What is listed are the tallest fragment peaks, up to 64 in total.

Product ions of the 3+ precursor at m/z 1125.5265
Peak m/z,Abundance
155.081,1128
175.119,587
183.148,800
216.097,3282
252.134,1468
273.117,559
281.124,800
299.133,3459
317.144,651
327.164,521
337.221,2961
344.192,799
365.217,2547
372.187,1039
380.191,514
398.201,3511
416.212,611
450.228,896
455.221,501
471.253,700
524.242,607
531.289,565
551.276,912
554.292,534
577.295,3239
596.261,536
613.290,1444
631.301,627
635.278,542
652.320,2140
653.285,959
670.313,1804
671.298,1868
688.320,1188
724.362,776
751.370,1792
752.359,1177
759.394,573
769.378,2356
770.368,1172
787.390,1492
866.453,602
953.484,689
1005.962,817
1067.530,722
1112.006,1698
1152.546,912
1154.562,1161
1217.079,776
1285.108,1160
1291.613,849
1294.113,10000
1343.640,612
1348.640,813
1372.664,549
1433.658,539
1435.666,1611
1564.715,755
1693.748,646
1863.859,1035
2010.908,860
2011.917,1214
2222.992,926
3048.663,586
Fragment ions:
155.081  internal PG
175.119  y1+
216.097  b2+
252.134  internal PGP
273.117  internal SGAG
299.133  b3-H2O+
317.144  b3+
365.217  internal PGPL
398.201  b4-H2O+
416.212  b4+
450.228  y4+
551.276  y5+
577.295  internal PGPLPD
613.290  b7-H2O+
631.301  b7+
652.320  y6+
670.313  b8-H2O+
671.298  b8-NH3+
688.320  b8+
759.394  a9+
769.378  b9-H2O+
770.368  b9-NH3+
787.390  b9+
866.453  y8+
953.484  y9+
1005.962  y19++
1067.530  y10+
1112.006  y21++
1154.562  y11+
1217.079  y23++
1285.108  y25-H2O++
1291.613  y12+
1294.113  y25++
1343.640  y26++
1348.640  y13+
1435.666  y14+
1564.715  y15+
1693.748  y16+
1863.859  y18+
2010.908  y19+
2011.917  y19+ iso1
2222.992  y21+
Proposed sequence: NTTVSGAGVPGPLPDFGLEESGHSNSTITTSSTR picked at isotope +1
How sure: weak
Lower-ranked matches: none in contention

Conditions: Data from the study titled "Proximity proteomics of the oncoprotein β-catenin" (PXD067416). The material is from Homo sapiens. Sample details: strain: HEK293T; material: cells, streptavidin pull-down of biotinylated proteins; treatment: biotin; dose: 500 µM biotin; time: 3 h biotin labelling; medium: DMEM with 10% fetal bovine serum. Proteins were subjected to digestion with trypsin. The instrument in this experiment was LTQ Orbitrap Velos; ions were fragmented by HCD.